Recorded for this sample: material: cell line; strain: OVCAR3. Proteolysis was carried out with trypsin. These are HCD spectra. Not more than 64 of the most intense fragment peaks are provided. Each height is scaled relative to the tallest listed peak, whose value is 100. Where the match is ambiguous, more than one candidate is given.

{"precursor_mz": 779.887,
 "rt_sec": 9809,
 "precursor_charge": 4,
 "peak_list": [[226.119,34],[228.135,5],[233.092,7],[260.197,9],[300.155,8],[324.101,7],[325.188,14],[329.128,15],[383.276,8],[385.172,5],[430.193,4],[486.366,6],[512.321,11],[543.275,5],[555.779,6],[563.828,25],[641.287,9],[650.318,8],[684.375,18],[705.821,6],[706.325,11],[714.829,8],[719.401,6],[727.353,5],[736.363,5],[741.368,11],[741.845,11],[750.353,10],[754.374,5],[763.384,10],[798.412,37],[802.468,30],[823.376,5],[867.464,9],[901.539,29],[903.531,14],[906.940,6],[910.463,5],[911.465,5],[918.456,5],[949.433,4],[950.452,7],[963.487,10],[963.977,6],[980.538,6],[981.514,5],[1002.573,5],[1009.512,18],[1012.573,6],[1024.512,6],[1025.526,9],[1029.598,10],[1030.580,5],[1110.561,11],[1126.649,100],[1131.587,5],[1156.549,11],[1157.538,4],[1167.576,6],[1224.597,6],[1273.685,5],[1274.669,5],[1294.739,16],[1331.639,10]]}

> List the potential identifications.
{"RLLEGDGGPNTGGM[Oxidation]GAYC[Carbamidomethyl]PAPQVSNDLLLK": 0.99}

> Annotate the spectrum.
1126.649  y10
798.412  b8
226.119  internal PQ
802.468  y7
901.539  y8
563.828  y10²⁺
684.375  b6
1009.512  b10
1294.739  y12
329.128  internal C[Carbamidomethyl]PA
325.188  internal PQV
1110.561  b11
741.845  b16-NH3²⁺
706.325  b15-NH3²⁺
512.321  b4
1029.598  y9
750.353  b16²⁺
260.197  y2
641.287  internal PQVSND
300.155  internal LEG
383.276  b3
714.829  b15²⁺
324.101  internal YC[Carbamidomethyl]
486.366  y4
1167.576  b12
1224.597  b13
555.779  b11²⁺
705.821  b15-H2O²⁺
1012.573  y9-NH3
228.135  internal QV
823.376  b17-NH3²⁺
981.514  a10
430.193  internal SNDL

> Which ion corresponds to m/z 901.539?
Ion y8 is the peak at m/z 901.539: the last 8 residues (VSNDLLLK), charge 1+.

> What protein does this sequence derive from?
Trifunctional purine biosynthetic protein adenosine-3 (GART, P22102), residues 220 to 249.

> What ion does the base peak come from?
Peak m/z 1126.649 -> y10: the last 10 residues (PQVSNDLLLK), charge 1+.

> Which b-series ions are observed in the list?
b3, b4, b6, b8, b10, b11, b12, b13, b15 and b16.